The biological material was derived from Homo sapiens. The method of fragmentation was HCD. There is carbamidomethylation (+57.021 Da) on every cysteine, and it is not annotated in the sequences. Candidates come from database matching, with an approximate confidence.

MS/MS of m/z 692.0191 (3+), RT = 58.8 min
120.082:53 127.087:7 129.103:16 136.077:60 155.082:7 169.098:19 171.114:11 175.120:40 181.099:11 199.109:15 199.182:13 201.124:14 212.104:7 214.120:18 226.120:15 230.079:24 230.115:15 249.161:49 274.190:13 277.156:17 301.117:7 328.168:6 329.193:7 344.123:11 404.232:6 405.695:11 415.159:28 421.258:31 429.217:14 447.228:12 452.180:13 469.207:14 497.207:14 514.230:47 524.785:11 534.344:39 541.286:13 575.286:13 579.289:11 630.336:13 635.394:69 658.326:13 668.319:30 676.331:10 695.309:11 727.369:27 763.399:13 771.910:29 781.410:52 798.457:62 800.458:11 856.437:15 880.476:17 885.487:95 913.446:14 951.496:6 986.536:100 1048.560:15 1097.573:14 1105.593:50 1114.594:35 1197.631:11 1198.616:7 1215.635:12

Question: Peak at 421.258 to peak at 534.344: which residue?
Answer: The difference is 113.086, which corresponds to leucine or isoleucine (L/I), residue mass 113.084.

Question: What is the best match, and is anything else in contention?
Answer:
1) VNDNAPTFTQTSYTLFVR | very strong

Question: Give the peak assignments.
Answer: {"986.536": "y8", "885.487": "y7", "635.394": "y5", "798.457": "y6", "136.077": "imm. Y", "120.082": "imm. F", "514.230": "b5", "175.120": "y1", "534.344": "y4", "1114.594": "y9", "421.258": "y3", "771.910": "y13-H2O^2+", "415.159": "int NDNA", "230.079": "int ND", "169.098": "int AP", "214.120": "b2", "199.109": "int PT", "230.115": "int TQ", "497.207": "b5-NH3", "1097.573": "y9-NH3", "575.286": "int PTFTQ", "274.190": "y2", "1215.635": "y10", "447.228": "int PTFT", "181.099": "int PT-H2O", "1197.631": "y10-H2O", "695.309": "b7-NH3", "344.123": "int NDN", "171.114": "int PT-CO", "676.331": "int PTFTQT", "301.117": "int DNA", "212.104": "int TQ-H2O", "1198.616": "y10-NH3", "404.232": "y3-NH3"}

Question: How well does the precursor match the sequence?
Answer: Expected m/z 692.0128; deviation +9.0 ppm.